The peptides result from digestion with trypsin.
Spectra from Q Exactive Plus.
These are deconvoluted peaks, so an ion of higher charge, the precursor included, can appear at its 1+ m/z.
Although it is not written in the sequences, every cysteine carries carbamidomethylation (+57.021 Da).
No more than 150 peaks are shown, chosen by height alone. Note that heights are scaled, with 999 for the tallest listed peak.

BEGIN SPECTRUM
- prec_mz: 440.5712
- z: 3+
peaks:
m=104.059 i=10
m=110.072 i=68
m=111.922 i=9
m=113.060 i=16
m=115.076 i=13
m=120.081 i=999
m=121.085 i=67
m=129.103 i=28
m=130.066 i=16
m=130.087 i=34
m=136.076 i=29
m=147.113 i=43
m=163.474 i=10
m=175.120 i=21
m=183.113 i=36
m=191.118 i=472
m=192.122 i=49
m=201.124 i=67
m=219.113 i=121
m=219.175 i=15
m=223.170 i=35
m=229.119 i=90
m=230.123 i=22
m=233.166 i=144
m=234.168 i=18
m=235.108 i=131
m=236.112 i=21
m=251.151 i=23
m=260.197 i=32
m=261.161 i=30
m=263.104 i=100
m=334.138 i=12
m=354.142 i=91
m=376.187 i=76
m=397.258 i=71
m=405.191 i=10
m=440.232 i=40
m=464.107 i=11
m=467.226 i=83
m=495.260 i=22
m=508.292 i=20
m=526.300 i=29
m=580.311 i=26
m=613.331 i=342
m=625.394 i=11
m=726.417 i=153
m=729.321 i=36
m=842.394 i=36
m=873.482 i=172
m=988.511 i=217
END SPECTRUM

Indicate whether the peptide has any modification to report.
No, nothing to report.

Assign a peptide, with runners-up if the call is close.
AFIDFLSEHIK (confidence 99%)

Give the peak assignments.
120.081 -> imm F | 191.118 -> a2 | 613.331 -> y5 | 988.511 -> y8 | 873.482 -> y7 | 726.417 -> y6 | 233.166 -> internal FI-CO | 235.108 -> internal DF-CO | 219.113 -> b2 | 263.104 -> internal DF | 354.142 -> internal SEH | 229.119 -> internal ID | 467.226 -> internal LSEH | 376.187 -> internal FID | 397.258 -> y3 | 110.072 -> imm H | 201.124 -> internal LS | 121.085 -> imm F iso1 | 192.122 -> a2 iso1 | 147.113 -> y1 | 183.113 -> internal LS-H2O | 130.087 -> y1-NH3 | 260.197 -> y2 | 261.161 -> internal FI | 526.300 -> y4 | 129.103 -> y1-H2O | 251.151 -> internal HI | 230.123 -> internal ID iso1 | 236.112 -> internal DF-CO iso1 | 508.292 -> y4-H2O | 234.168 -> internal FI-CO iso1

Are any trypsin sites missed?
Zero.